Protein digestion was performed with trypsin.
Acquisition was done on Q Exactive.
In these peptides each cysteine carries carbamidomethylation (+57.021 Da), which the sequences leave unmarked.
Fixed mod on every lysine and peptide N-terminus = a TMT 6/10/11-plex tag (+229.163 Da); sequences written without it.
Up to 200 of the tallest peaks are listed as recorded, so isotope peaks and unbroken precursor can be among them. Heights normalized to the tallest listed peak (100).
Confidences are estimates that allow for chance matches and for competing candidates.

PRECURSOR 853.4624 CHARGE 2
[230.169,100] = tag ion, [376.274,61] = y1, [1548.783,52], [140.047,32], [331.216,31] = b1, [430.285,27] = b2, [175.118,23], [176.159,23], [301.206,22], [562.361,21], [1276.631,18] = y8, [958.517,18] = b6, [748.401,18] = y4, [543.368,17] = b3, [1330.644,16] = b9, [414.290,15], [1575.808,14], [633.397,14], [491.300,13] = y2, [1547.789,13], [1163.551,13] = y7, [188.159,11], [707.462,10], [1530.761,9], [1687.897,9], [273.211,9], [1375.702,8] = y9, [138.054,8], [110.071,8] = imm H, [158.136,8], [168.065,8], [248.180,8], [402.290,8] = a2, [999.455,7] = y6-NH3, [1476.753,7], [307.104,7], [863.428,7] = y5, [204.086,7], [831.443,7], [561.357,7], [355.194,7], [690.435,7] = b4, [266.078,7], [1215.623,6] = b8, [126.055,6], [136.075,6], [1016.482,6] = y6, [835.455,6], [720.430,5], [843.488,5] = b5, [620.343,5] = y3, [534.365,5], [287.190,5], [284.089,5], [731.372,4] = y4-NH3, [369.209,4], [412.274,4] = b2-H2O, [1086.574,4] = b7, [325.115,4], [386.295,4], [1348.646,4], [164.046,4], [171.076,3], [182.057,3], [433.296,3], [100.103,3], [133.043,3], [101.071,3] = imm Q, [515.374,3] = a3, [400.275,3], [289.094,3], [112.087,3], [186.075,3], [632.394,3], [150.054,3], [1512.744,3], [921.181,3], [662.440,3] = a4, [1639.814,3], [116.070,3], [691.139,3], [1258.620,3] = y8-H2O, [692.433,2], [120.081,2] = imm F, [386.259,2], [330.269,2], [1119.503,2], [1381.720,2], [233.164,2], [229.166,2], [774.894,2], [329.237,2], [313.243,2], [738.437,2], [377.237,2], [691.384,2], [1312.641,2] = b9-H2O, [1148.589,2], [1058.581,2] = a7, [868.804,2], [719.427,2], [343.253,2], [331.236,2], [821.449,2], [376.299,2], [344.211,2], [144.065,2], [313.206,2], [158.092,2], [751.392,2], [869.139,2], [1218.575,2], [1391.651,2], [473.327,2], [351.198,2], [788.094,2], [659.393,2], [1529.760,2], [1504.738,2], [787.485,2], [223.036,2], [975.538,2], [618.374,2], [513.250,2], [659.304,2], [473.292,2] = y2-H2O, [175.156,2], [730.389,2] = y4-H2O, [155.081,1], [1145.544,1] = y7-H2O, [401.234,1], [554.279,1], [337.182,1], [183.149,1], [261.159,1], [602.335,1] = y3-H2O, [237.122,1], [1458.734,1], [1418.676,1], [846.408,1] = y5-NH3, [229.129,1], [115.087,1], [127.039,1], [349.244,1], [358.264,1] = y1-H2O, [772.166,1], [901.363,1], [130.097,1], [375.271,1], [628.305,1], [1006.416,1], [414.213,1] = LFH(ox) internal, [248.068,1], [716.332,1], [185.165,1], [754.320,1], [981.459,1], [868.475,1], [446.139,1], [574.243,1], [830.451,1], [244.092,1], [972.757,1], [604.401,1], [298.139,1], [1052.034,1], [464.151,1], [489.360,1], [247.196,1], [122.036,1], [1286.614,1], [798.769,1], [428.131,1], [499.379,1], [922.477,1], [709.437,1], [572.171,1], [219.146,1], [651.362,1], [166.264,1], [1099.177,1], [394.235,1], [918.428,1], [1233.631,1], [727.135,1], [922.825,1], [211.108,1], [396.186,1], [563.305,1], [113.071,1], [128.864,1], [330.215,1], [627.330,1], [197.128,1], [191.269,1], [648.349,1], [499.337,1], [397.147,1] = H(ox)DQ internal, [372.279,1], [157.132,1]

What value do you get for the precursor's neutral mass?
Subtract 1.00728 from the m/z and multiply the result by 2: 1704.910 Da.

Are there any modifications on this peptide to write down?
Yes, the peptide bears oxidation on H5.

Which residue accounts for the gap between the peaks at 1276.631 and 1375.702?
Observed difference: 99.071. Matching residue: valine (V). Residue mass: 99.068.

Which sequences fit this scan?
TVLFH(ox)DQEDK (0.90)

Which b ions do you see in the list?
b1, b2, b3, b4, b5, b6, b7, b8 and b9.

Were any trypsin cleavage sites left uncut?
Zero.